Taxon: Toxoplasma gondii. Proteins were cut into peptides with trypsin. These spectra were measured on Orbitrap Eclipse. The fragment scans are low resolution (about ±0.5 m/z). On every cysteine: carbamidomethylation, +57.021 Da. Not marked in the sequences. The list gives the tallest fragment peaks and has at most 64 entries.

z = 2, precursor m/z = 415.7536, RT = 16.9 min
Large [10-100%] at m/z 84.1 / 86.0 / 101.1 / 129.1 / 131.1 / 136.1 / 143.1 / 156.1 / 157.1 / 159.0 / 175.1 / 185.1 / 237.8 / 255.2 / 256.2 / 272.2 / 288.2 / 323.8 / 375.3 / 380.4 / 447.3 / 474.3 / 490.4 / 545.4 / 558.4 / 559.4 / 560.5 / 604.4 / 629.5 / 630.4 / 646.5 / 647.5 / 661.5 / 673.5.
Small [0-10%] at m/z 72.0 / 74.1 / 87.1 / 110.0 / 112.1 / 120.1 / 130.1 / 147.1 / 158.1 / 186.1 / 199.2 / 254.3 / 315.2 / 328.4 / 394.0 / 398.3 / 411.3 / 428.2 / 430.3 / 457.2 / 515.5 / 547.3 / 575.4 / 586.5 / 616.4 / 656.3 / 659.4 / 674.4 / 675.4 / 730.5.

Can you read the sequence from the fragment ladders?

At charge 2+, a precursor m/z of 415.7536 gives a neutral mass of 829.493 Da.

Starting from water plus a proton (19.018), the y series reads from the C-terminus:
y1 175.1: +156.1 = R
y2 272.2: +97.1 = P
y3 428.2: +156.0 = R
y4 575.4: +147.2 = F
y5 646.5: +71.1 = A
Subtract the last y ion from the whole peptide (MH+): 184.0 = a gap, perhaps A + L/I, or P + S

b ladder, read from the N-terminal end, beginning with a proton (1.007):
b2 185.1: +184.1 = a gap, perhaps A + L/I, or P + S
b3 256.2: +71.1 = A
b ion 656.3: +400.1 = a stretch of undetermined residues
MH+ - H2O - last b ion: 156.2 = R

So far the sequence reads [184.1 Da]AFRPR, with masses in place of the unread parts.

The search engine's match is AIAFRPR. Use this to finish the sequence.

The gap of 184.1 is AI, calculated 184.121.
The whole peptide comes to 829.492 Da, against 829.493 measured.

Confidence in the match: 99%
Assigned peaks:
* 157.1 = a2 or y1-H2O
* 86.0 = imm(L/I)
* 646.5 = y5
* 185.1 = b2
* 380.4 = y6++
* 558.4 = y4-NH3
* 272.2 = y2
* 175.1 = y1
* 323.8 = y5++
* 647.5 = y5 iso1
* 256.2 = b3
* 255.2 = y2-NH3
* 375.3 = a4
* 288.2 = y4++
* 120.1 = imm(F)
* 411.3 = y3-NH3
* 575.4 = y4
* 656.3 = b6
* 428.2 = y3